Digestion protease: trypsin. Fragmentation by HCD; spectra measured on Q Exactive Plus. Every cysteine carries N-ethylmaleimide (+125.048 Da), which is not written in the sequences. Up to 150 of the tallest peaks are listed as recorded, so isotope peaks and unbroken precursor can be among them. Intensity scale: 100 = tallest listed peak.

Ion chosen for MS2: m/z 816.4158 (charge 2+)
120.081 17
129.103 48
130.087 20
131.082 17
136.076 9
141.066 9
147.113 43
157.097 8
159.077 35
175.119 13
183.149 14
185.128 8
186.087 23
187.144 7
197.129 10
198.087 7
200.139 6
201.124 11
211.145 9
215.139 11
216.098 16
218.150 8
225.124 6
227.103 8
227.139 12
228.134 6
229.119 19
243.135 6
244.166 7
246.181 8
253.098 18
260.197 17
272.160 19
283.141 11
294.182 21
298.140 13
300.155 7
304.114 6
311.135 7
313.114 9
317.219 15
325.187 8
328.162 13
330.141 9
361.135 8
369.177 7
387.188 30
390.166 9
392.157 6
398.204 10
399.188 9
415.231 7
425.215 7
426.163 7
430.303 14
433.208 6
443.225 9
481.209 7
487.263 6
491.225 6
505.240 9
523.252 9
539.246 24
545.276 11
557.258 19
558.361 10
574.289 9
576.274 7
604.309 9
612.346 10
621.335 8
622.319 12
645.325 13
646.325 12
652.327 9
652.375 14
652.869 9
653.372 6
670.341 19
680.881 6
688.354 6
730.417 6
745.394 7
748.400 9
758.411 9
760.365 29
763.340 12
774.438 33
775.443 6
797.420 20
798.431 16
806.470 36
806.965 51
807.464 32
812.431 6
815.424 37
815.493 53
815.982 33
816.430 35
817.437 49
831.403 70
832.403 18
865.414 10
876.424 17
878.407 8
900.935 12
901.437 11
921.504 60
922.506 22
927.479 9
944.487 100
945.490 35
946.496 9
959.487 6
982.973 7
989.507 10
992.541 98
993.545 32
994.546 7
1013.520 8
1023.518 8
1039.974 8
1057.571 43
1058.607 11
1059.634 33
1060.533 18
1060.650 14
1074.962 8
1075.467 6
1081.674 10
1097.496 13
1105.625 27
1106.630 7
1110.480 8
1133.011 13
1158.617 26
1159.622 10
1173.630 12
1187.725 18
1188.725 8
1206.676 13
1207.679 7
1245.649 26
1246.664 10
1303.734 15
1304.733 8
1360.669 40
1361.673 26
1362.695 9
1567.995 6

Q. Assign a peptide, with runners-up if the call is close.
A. SAIDSTILANTCAVK
Estimated confidence: 99%

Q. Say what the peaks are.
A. [(147.113, "y1"), (246.181, "y2"), (317.219, "y3"), (545.276, "y4"), (760.365, "y6"), (831.403, "y7"), (944.487, "y8"), (1057.571, "y9"), (1158.617, "y10"), (1245.649, "y11"), (1360.669, "y12"), (159.077, "b2"), (272.160, "b3"), (387.188, "b4"), (688.354, "b7"), (129.103, "y1-H2O"), (130.087, "y1-NH3"), (141.066, "b2-H2O"), (369.177, "b4-H2O"), (557.258, "b6-H2O"), (670.341, "b7-H2O"), (131.082, "a2"), (244.166, "a3"), (300.155, "int(AID)"), (304.114, "int(DST)"), (832.403, "y7+i"), (945.490, "y8+i"), (946.496, "y8+2i"), (1159.622, "y10+i"), (1361.673, "y12+i")]

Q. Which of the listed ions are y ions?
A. y1, y2, y3, y4, y6, y7, y8, y9, y10, y11 and y12.

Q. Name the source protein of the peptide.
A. HEAT repeat-containing protein 5A (Heatr5, A0A0B4KGF6), residues 1878 to 1892.

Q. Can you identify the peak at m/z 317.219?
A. The annotation at m/z 317.219 is y3, which stands for the last 3 residues (AVK), charge 1+.